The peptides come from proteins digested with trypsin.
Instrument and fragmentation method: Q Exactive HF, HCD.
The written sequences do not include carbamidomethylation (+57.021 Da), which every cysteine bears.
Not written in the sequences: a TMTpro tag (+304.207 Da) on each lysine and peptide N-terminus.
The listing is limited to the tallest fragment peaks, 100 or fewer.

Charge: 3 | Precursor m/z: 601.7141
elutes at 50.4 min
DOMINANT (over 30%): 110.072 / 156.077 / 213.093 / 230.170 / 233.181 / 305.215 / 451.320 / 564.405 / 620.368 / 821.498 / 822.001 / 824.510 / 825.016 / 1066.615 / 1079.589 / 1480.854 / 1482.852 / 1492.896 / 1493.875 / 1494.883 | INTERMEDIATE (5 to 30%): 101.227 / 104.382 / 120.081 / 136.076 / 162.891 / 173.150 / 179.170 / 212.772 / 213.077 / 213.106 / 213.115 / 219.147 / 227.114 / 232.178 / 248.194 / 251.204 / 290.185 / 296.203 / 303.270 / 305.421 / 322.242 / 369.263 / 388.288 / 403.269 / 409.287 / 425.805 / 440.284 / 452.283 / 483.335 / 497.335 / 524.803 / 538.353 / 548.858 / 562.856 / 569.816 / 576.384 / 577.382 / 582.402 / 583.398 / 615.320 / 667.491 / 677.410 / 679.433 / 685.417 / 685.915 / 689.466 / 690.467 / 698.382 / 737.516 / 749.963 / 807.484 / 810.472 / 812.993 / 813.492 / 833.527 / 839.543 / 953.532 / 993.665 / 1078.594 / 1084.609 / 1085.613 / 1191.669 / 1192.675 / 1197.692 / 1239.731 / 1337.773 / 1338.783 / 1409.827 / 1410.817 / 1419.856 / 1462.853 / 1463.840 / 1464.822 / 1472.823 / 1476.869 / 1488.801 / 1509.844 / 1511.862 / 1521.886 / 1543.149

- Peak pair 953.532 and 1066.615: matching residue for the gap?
  A difference of 113.083 is observed; it matches leucine or isoleucine (L/I), residue mass 113.084.

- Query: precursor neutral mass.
  1802.120 Da, found by subtracting 1.00728 from the m/z and multiplying the difference by 3.

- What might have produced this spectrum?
  KLE[+14.0157]MDLK (probable)

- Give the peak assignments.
    305.215 tag ion
  369.263 b(1)^2
  425.805 b(2)^2
  451.320 y(1)
  497.335 b(3)^2
  524.803 y(6)-18^2
  562.856 b(4)^2
  564.405 y(2)
  620.368 b(5)^2
  679.433 y(3)
  737.516 b(1)
  810.472 y(4)
  953.532 y(5)
  993.665 b(3)
  1066.615 y(6)
  1239.731 b(5)